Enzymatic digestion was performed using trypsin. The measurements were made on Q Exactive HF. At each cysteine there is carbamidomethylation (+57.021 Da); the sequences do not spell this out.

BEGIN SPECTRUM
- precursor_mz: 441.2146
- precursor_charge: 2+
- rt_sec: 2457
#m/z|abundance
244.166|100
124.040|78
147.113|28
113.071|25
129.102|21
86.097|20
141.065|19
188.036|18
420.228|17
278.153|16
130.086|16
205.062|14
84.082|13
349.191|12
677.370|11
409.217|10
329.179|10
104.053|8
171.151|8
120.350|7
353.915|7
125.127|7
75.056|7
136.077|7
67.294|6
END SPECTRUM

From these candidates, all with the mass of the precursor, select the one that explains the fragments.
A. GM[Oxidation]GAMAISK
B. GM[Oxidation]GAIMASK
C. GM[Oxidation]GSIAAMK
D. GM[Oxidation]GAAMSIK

It is C, GM[Oxidation]GSIAAMK. The matched b and y ions number 3 for A, 3 for B, 6 for C and 3 for D.

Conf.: near certain, 99%
Peak annotations:
K-NH3 immonium 84.082
L/I immonium 86.097
M immonium 104.053
y1-H2O 129.102
y1-NH3 130.086
b2-CH4SO 141.065
y1 147.113
b2 205.062
y2 278.153
y3 349.191
p-CH4SO++ 409.217
y4 420.228
y7 677.370